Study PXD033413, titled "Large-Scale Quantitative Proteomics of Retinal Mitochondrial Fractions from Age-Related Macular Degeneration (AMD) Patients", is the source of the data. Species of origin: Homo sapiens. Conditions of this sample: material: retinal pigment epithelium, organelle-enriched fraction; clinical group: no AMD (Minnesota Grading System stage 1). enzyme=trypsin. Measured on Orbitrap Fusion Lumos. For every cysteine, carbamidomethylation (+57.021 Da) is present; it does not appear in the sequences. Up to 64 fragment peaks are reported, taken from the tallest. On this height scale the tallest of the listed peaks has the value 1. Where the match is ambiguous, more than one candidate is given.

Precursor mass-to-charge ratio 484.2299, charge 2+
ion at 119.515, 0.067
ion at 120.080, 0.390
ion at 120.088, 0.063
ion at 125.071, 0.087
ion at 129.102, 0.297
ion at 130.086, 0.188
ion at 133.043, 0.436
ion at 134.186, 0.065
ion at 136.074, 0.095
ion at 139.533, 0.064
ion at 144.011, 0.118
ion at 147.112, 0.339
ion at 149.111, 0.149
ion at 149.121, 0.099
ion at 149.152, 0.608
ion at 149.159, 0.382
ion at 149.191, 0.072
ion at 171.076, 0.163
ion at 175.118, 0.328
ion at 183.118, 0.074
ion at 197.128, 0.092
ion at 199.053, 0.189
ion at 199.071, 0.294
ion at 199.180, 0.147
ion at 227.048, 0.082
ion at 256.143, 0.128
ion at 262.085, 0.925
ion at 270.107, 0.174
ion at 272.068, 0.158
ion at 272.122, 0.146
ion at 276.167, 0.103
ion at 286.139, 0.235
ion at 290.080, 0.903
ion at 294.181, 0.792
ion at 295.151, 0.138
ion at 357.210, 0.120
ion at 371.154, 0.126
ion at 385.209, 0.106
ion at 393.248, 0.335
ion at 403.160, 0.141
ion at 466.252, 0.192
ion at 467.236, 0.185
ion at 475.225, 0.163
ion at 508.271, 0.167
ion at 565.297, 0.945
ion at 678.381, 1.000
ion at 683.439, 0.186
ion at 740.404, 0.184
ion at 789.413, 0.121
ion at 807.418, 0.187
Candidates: {"CEIGDVFK": "99%"}
Error: -2.9 ppm; Cleavages seen: 7 of 7; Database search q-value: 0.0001; Peptide ends: one end was not made by the enzyme; Order not shown by the fragments: none
Fragment matches:
ion at 119.515, 0.067 [?]
ion at 120.080, 0.390 [immonium F]
ion at 120.088, 0.063 [?]
ion at 125.071, 0.087 [?]
ion at 129.102, 0.297 [y1-18]
ion at 130.086, 0.188 [y1-17]
ion at 133.043, 0.436 [a1]
ion at 134.186, 0.065 [?]
ion at 136.074, 0.095 [?]
ion at 139.533, 0.064 [?]
ion at 144.011, 0.118 [?]
ion at 147.112, 0.339 [y1]
ion at 149.111, 0.149 [?]
ion at 149.121, 0.099 [?]
ion at 149.152, 0.608 [?]
ion at 149.159, 0.382 [?]
ion at 149.191, 0.072 [?]
ion at 171.076, 0.163 [?]
ion at 175.118, 0.328 [?]
ion at 183.118, 0.074 [?]
ion at 197.128, 0.092 [?]
ion at 199.053, 0.189 [?]
ion at 199.071, 0.294 [?]
ion at 199.180, 0.147 [?]
ion at 227.048, 0.082 [?]
ion at 256.143, 0.128 [?]
ion at 262.085, 0.925 [a2]
ion at 270.107, 0.174 [?]
ion at 272.068, 0.158 [b2-18]
ion at 272.122, 0.146 [internal GDV]
ion at 276.167, 0.103 [y2-18]
ion at 286.139, 0.235 [internal IGD]
ion at 290.080, 0.903 [b2]
ion at 294.181, 0.792 [y2]
ion at 295.151, 0.138 [?]
ion at 357.210, 0.120 [?]
ion at 371.154, 0.126 [?]
ion at 385.209, 0.106 [internal IGDV]
ion at 393.248, 0.335 [y3]
ion at 403.160, 0.141 [b3]
ion at 466.252, 0.192 [?]
ion at 467.236, 0.185 [?]
ion at 475.225, 0.163 [precursor-18(2+)]
ion at 508.271, 0.167 [y4]
ion at 565.297, 0.945 [y5]
ion at 678.381, 1.000 [y6]
ion at 683.439, 0.186 [?]
ion at 740.404, 0.184 [?]
ion at 789.413, 0.121 [y7-18]
ion at 807.418, 0.187 [y7]